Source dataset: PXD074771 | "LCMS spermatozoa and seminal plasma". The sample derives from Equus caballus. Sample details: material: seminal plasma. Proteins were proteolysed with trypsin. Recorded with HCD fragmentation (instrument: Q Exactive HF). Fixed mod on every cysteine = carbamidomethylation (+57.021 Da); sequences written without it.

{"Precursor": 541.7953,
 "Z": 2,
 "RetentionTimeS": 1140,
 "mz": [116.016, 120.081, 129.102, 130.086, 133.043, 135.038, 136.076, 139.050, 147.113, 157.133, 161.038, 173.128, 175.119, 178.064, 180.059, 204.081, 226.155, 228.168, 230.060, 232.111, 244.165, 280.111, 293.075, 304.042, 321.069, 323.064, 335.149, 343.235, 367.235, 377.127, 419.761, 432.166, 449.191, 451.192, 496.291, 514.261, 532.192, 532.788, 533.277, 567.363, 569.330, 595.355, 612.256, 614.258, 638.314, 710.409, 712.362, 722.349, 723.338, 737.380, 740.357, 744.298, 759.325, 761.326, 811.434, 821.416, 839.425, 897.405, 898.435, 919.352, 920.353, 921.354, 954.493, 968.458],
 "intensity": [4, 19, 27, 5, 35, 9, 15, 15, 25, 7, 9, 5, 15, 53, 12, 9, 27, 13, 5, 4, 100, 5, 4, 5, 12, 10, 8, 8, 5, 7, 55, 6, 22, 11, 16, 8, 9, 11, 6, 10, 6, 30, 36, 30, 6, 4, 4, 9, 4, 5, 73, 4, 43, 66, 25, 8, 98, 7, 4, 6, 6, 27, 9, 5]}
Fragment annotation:
| m/z | ion |
|---|---|
| 147.113 | y1 |
| 244.165 | y2 |
| 343.235 | y3 |
| 569.330 | y5 |
| 419.761 | y7^2+ |
| 514.261 | b4 |
| 740.357 | b6 |
| 839.425 | b7 |
| 129.102 | y1-H2O |
| 130.086 | y1-NH3 |
| 226.155 | y2-H2O |
| 722.349 | b6-H2O |
| 821.416 | b7-H2O |
| 712.362 | a6 |
| 811.434 | a7 |
| 532.788 | prec-H2O^2+ |
| 533.277 | prec-NH3^2+ |
| 496.291 | internal IRPE |
Candidate: EDIRPEVPK
Est. probability: 99%
PTMs: none
Molecular formula: C47H79N13O16
Calculated mass: 1081.5768 Da
Precursor error: -0.7 ppm
Share of listed intensity explained: 45%
Backbone bonds with an ion: 5 of 8
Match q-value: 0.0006
Measured neutral mass: 1081.576 Da
Order not shown by the fragments: E1-D2, I3-R4, P5-E6